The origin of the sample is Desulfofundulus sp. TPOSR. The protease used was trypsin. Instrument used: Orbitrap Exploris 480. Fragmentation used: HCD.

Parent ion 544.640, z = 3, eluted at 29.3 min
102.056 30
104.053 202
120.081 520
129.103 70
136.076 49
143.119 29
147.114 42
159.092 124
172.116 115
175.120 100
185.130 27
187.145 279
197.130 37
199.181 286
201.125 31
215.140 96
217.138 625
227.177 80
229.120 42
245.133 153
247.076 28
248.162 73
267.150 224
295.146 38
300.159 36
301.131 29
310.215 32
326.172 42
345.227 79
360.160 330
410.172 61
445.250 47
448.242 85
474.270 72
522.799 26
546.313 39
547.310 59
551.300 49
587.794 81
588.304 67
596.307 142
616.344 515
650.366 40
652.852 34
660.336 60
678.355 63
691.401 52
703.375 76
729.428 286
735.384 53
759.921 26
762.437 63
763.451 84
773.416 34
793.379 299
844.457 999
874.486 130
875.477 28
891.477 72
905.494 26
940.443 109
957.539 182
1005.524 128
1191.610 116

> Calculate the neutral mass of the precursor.
Mass (neutral) 1630.898 Da, computed as (m/z − 1.00728) × 3.

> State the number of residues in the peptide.
It contains 14 residues.

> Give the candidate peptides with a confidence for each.
IITIWNEATDKVTK
Est. probability: 99%

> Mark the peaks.
ion	m/z
immonium E	102.06
y1-H2O	129.10
y1	147.11
immonium W	159.09
a2	199.18
b2	227.18
y2	248.16
b3-H2O	310.22
y10-NH3^2	587.79
y10^2	596.31
y11^2	652.85
y6	691.40
y12^2	703.38
y13^2	759.92
y7	762.44
y8	891.48
y9	1005.52
y10	1191.61
Likely co-fragmented peptide: MLDLAAEGIR/2 at m/z 544.79, with y1 175.12, b2 245.13, y3 345.23, b3 360.16, y4 474.27, y6 616.34, y7 729.43, y8 844.46, y9 957.54